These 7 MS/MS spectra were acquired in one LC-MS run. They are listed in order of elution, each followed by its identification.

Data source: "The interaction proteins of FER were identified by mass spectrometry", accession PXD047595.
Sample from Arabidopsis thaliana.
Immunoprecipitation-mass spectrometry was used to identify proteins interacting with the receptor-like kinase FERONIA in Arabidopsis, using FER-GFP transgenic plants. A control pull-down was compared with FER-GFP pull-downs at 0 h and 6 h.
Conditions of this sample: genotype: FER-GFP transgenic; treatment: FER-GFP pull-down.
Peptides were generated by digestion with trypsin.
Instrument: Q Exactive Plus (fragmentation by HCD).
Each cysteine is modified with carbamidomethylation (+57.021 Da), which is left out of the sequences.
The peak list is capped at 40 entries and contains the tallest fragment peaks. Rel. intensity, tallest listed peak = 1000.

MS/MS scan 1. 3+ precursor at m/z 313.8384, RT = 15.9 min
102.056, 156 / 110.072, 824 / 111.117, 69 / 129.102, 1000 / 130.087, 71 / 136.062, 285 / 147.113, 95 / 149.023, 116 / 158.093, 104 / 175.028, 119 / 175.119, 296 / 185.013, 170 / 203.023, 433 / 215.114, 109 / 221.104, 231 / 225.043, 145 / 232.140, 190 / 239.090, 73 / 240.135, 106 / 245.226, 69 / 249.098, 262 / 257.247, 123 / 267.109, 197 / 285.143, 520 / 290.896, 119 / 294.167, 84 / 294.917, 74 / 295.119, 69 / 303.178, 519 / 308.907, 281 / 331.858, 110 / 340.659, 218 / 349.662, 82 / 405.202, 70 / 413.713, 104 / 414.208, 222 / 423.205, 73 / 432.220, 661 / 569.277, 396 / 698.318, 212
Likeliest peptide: LKEHEAGR
Chance of being right: 99%
Precursor error: -0.0 ppm
Peaks accounted for:
102.056, 156 (E immonium) / 110.072, 824 (H immonium) / 111.117, 69 (?) / 129.102, 1000 (?) / 130.087, 71 (?) / 136.062, 285 (?) / 147.113, 95 (?) / 149.023, 116 (?) / 158.093, 104 (y1-NH3) / 175.028, 119 (?) / 175.119, 296 (y1) / 185.013, 170 (?) / 203.023, 433 (?) / 215.114, 109 (y2-NH3) / 221.104, 231 (?) / 225.043, 145 (?) / 232.140, 190 (y2) / 239.090, 73 (?) / 240.135, 106 (?) / 245.226, 69 (?) / 249.098, 262 (int(EH-H2O)) / 257.247, 123 (?) / 267.109, 197 (int(EH)) / 285.143, 520 (y5++) / 290.896, 119 (?) / 294.167, 84 (?) / 294.917, 74 (?) / 295.119, 69 (?) / 303.178, 519 (y3) / 308.907, 281 (?) / 331.858, 110 (?) / 340.659, 218 (y6-H2O++) / 349.662, 82 (y6++) / 405.202, 70 (y7-NH3++) / 413.713, 104 (y7++) / 414.208, 222 (y4-H2O) / 423.205, 73 (?) / 432.220, 661 (y4) / 569.277, 396 (y5) / 698.318, 212 (y6)

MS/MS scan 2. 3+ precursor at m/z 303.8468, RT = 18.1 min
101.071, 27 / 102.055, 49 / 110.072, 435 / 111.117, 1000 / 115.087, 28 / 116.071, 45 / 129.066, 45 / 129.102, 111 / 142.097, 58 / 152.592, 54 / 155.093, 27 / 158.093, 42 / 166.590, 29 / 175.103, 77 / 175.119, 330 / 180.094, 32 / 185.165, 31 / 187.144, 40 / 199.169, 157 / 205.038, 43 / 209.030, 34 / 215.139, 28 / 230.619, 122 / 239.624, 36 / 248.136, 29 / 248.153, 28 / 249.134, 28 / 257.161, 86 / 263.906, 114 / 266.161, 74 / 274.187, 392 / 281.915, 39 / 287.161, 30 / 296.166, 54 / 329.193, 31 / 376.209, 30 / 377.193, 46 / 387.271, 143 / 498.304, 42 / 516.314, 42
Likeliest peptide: HKQEIVR
Chance of being right: 99%
Precursor error: -0.7 ppm
Peaks accounted for:
101.071, 27 (Q immonium) / 102.055, 49 (E immonium) / 110.072, 435 (H immonium) / 111.117, 1000 (?) / 115.087, 28 (?) / 116.071, 45 (?) / 129.066, 45 (?) / 129.102, 111 (?) / 142.097, 58 (?) / 152.592, 54 (?) / 155.093, 27 (?) / 158.093, 42 (y1-NH3) / 166.590, 29 (?) / 175.103, 77 (?) / 175.119, 330 (y1) / 180.094, 32 (?) / 185.165, 31 (?) / 187.144, 40 (?) / 199.169, 157 (?) / 205.038, 43 (?) / 209.030, 34 (?) / 215.139, 28 (?) / 230.619, 122 (?) / 239.624, 36 (?) / 248.136, 29 (?) / 248.153, 28 (b2-H2O) / 249.134, 28 (b2-NH3) / 257.161, 86 (y2-NH3) / 263.906, 114 (?) / 266.161, 74 (b2) / 274.187, 392 (y2) / 281.915, 39 (?) / 287.161, 30 (?) / 296.166, 54 (?) / 329.193, 31 (?) / 376.209, 30 (b3-H2O) / 377.193, 46 (b3-NH3) / 387.271, 143 (y3) / 498.304, 42 (y4-H2O) / 516.314, 42 (y4)

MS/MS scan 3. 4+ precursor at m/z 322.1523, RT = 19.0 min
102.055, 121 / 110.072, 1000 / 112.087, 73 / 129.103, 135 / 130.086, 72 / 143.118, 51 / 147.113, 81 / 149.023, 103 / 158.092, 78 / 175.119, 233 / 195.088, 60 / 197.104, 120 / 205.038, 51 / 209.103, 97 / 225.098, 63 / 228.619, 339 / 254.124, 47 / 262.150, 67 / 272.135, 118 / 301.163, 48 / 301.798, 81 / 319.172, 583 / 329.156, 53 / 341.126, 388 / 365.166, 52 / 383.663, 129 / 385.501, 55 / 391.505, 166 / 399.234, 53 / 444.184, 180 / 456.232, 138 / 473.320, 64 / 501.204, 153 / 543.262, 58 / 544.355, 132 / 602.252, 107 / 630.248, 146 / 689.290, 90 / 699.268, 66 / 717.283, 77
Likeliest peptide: LGRDDGESHGSR
Chance of being right: 99%
Precursor error: -0.5 ppm
Peaks accounted for:
102.055, 121 (E immonium) / 110.072, 1000 (H immonium) / 112.087, 73 (R-NH3 immonium) / 129.103, 135 (?) / 130.086, 72 (?) / 143.118, 51 (a2) / 147.113, 81 (?) / 149.023, 103 (?) / 158.092, 78 (y1-NH3) / 175.119, 233 (y1) / 195.088, 60 (int(HG)) / 197.104, 120 (int(SH-CO)) / 205.038, 51 (?) / 209.103, 97 (?) / 225.098, 63 (int(SH)) / 228.619, 339 (y4++) / 254.124, 47 (?) / 262.150, 67 (y2) / 272.135, 118 (y5++) / 301.163, 48 (y3-H2O) / 301.798, 81 (?) / 319.172, 583 (y3) / 329.156, 53 (int(GRD)) / 341.126, 388 (?) / 365.166, 52 (y7++) / 383.663, 129 (?) / 385.501, 55 (?) / 391.505, 166 (y11+++) / 399.234, 53 (?) / 444.184, 180 (int(GRDD)) / 456.232, 138 (y4) / 473.320, 64 (?) / 501.204, 153 (?) / 543.262, 58 (y5) / 544.355, 132 (?) / 602.252, 107 (?) / 630.248, 146 (?) / 689.290, 90 (?) / 699.268, 66 (?) / 717.283, 77 (?)

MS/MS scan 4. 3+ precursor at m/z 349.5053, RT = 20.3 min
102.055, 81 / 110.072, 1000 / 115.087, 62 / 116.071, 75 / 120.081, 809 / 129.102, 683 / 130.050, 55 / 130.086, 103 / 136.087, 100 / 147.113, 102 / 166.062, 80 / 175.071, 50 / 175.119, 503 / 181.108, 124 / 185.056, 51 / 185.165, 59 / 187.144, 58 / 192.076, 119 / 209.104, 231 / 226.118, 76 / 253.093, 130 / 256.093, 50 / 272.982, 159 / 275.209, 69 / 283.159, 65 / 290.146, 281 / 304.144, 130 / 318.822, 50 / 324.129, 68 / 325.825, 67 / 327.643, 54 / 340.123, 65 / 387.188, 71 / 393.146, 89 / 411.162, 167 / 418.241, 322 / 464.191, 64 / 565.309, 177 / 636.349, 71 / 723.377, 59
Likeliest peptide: AHDSAFKDR
Chance of being right: 99%
Precursor error: -0.0 ppm
Peaks accounted for:
102.055, 81 (?) / 110.072, 1000 (H immonium) / 115.087, 62 (?) / 116.071, 75 (?) / 120.081, 809 (F immonium) / 129.102, 683 (?) / 130.050, 55 (?) / 130.086, 103 (?) / 136.087, 100 (?) / 147.113, 102 (?) / 166.062, 80 (?) / 175.071, 50 (?) / 175.119, 503 (y1) / 181.108, 124 (a2) / 185.056, 51 (?) / 185.165, 59 (?) / 187.144, 58 (?) / 192.076, 119 (?) / 209.104, 231 (b2) / 226.118, 76 (?) / 253.093, 130 (int(HD)) / 256.093, 50 (?) / 272.982, 159 (?) / 275.209, 69 (?) / 283.159, 65 (y4++) / 290.146, 281 (y2) / 304.144, 130 (?) / 318.822, 50 (?) / 324.129, 68 (b3) / 325.825, 67 (y8+++) / 327.643, 54 (?) / 340.123, 65 (int(HDS)) / 387.188, 71 (?) / 393.146, 89 (b4-H2O) / 411.162, 167 (b4) / 418.241, 322 (y3) / 464.191, 64 (b5-H2O) / 565.309, 177 (y4) / 636.349, 71 (y5) / 723.377, 59 (y6)

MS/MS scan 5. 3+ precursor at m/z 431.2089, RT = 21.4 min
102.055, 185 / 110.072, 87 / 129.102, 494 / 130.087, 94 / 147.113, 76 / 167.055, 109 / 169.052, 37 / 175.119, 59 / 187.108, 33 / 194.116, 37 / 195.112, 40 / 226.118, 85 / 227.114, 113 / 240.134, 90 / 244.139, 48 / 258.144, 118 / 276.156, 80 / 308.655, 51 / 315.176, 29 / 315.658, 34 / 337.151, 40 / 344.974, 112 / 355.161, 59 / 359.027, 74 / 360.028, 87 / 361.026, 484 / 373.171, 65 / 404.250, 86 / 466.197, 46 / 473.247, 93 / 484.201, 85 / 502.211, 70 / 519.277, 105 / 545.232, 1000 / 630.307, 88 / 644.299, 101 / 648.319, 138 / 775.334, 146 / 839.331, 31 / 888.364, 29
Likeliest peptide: SRADDVEDKEK
Chance of being right: 99%
Precursor error: -0.2 ppm
Peaks accounted for:
102.055, 185 (E immonium) / 110.072, 87 (?) / 129.102, 494 (y1-H2O) / 130.087, 94 (y1-NH3) / 147.113, 76 (y1) / 167.055, 109 (?) / 169.052, 37 (?) / 175.119, 59 (?) / 187.108, 33 (?) / 194.116, 37 (y3-NH3++) / 195.112, 40 (?) / 226.118, 85 (?) / 227.114, 113 (b2-NH3) / 240.134, 90 (?) / 244.139, 48 (b2) / 258.144, 118 (y2-H2O) / 276.156, 80 (y2) / 308.655, 51 (?) / 315.176, 29 (b3) / 315.658, 34 (y5-H2O++) / 337.151, 40 (?) / 344.974, 112 (?) / 355.161, 59 (int(EDK-H2O)) / 359.027, 74 (?) / 360.028, 87 (?) / 361.026, 484 (?) / 373.171, 65 (int(EDK)) / 404.250, 86 (y3) / 466.197, 46 (?) / 473.247, 93 (?) / 484.201, 85 (?) / 502.211, 70 (int(EDKE)) / 519.277, 105 (y4) / 545.232, 1000 (b5) / 630.307, 88 (y5-H2O) / 644.299, 101 (b6) / 648.319, 138 (y5) / 775.334, 146 (?) / 839.331, 31 (?) / 888.364, 29 (b8)

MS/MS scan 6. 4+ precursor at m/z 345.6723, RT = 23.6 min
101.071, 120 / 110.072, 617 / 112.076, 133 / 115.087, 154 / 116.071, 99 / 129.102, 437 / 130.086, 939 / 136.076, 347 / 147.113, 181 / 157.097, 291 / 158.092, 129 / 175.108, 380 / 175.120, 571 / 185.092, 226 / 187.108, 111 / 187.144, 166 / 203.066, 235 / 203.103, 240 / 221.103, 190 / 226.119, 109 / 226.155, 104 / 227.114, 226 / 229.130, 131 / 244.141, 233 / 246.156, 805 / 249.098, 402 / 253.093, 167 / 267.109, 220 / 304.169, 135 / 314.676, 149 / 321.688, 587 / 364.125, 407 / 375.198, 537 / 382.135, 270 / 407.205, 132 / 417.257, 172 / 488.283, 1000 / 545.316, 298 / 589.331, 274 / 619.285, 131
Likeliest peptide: EHDLQDPQNKR
Chance of being right: 99%
Precursor error: +0.8 ppm
Peaks accounted for:
101.071, 120 (Q immonium) / 110.072, 617 (H immonium) / 112.076, 133 (?) / 115.087, 154 (?) / 116.071, 99 (?) / 129.102, 437 (?) / 130.086, 939 (?) / 136.076, 347 (?) / 147.113, 181 (?) / 157.097, 291 (?) / 158.092, 129 (y1-NH3) / 175.108, 380 (?) / 175.120, 571 (y1) / 185.092, 226 (?) / 187.108, 111 (?) / 187.144, 166 (?) / 203.066, 235 (?) / 203.103, 240 (?) / 221.103, 190 (?) / 226.119, 109 (?) / 226.155, 104 (?) / 227.114, 226 (?) / 229.130, 131 (?) / 244.141, 233 (?) / 246.156, 805 (?) / 249.098, 402 (b2-H2O) / 253.093, 167 (?) / 267.109, 220 (b2) / 304.169, 135 (?) / 314.676, 149 (?) / 321.688, 587 (y5++) / 364.125, 407 (b3-H2O) / 375.198, 537 (?) / 382.135, 270 (b3) / 407.205, 132 (?) / 417.257, 172 (y3) / 488.283, 1000 (?) / 545.316, 298 (y4) / 589.331, 274 (?) / 619.285, 131 (?)

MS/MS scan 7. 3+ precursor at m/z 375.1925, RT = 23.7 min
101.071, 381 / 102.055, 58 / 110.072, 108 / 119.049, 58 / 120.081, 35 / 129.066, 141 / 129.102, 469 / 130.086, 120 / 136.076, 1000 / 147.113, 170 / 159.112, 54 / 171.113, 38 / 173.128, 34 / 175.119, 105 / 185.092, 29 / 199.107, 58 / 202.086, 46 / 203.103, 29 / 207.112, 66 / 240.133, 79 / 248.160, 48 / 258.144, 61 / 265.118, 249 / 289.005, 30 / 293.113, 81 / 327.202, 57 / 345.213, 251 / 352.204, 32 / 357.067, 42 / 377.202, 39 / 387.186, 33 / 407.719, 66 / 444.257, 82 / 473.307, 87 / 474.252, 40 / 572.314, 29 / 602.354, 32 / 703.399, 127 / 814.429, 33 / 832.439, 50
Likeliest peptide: GAYETEKPTK
Chance of being right: 99%
Precursor error: -0.0 ppm
Peaks accounted for:
101.071, 381 (a2) / 102.055, 58 (E immonium) / 110.072, 108 (?) / 119.049, 58 (?) / 120.081, 35 (?) / 129.066, 141 (b2) / 129.102, 469 (y1-H2O) / 130.086, 120 (y1-NH3) / 136.076, 1000 (Y immonium) / 147.113, 170 (y1) / 159.112, 54 (?) / 171.113, 38 (int(PT-CO)) / 173.128, 34 (?) / 175.119, 105 (?) / 185.092, 29 (?) / 199.107, 58 (int(PT)) / 202.086, 46 (?) / 203.103, 29 (?) / 207.112, 66 (?) / 240.133, 79 (int(EK-H2O)) / 248.160, 48 (y2) / 258.144, 61 (int(EK)) / 265.118, 249 (int(YE-CO)) / 289.005, 30 (?) / 293.113, 81 (int(YE)) / 327.202, 57 (y3-H2O) / 345.213, 251 (y3) / 352.204, 32 (y6++) / 357.067, 42 (?) / 377.202, 39 (?) / 387.186, 33 (?) / 407.719, 66 (y7-H2O++) / 444.257, 82 (?) / 473.307, 87 (y4) / 474.252, 40 (?) / 572.314, 29 (?) / 602.354, 32 (y5) / 703.399, 127 (y6) / 814.429, 33 (y7-H2O) / 832.439, 50 (y7)